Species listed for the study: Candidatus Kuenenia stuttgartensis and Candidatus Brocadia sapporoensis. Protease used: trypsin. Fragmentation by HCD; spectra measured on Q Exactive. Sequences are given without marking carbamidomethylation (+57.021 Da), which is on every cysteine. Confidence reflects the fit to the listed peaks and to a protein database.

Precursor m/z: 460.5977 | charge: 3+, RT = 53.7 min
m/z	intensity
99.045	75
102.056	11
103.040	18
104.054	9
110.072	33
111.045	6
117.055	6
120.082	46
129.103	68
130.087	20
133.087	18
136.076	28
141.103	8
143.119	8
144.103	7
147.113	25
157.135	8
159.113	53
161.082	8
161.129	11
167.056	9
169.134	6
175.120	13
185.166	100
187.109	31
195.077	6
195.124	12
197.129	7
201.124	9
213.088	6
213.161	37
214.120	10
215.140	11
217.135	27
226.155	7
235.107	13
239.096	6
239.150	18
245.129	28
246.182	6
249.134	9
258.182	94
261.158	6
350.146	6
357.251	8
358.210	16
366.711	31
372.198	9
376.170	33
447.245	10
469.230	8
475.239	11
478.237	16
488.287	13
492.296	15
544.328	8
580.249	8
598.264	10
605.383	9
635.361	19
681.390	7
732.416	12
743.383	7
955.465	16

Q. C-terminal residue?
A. Lysine (K).

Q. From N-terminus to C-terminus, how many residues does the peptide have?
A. Residue count: 12.

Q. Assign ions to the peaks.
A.
y(1) +K: 147.11
y(2) +N: 261.16
y(3) +P: 358.21
y(6) +HFT: 743.38
y(6)++: 372.20
y(8) +PD: 955.47
y(8)++: 478.24
b(2) +IV: 213.16
y(1)-H2O: 129.10
y(1)-NH3: 130.09
y(8)-H2O++: 469.23
a(2): 185.17
int PDH: 350.15
int PDHFT: 598.26
Imm-H: 110.07
Imm-F: 120.08

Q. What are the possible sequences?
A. IVLVPDHFTPNK, 99%

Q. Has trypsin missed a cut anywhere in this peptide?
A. No.

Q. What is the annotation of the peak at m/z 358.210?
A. The ion y(3) gives the peak at m/z 358.210; it corresponds to the last 3 residues (PNK), charge 1+.